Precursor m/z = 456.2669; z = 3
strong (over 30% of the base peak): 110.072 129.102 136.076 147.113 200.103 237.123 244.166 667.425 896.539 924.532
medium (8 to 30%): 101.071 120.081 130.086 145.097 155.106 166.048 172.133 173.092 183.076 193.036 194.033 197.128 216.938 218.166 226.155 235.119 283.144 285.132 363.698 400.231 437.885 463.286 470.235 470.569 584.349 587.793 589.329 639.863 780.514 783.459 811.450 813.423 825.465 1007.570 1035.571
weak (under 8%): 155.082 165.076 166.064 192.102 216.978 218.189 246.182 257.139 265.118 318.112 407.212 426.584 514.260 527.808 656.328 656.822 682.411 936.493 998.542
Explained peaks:
m/z 147.113: y1
m/z 244.166: y2
m/z 463.286: y8(2+)
m/z 527.808: y9(2+)
m/z 584.349: y10(2+)
m/z 200.103: b2
m/z 129.102: y1-18
m/z 130.086: y1-17
m/z 226.155: y2-18
m/z 639.863: y11-17(2+)
m/z 183.076: b2-17
m/z 101.071: Q immonium
Plausible peptides:
- AQLEVRPVMVPK 0.90
PTMs: none; Calculated monoisotopic mass: 1365.7802 Da; Explained intensity: 32%; Bonds covered: 5 of 11; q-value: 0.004; From protein: Roundabout homolog 1 (Robo1, O89026); Residues: 1460-1471; Protein's organism: Mus musculus; Neutral mass: 1365.779 Da; Order taken from the database: A1-Q2, V5-V10

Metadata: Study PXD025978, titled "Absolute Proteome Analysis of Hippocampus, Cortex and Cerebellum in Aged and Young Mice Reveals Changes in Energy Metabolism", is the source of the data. The analysed material came from Mus musculus. Recorded for this sample: strain: C57BL/10J; extract: SDS lysate, MED FASP LysC and trypsin digest. For digestion, trypsin was used. These are HCD spectra acquired on Q Exactive HF.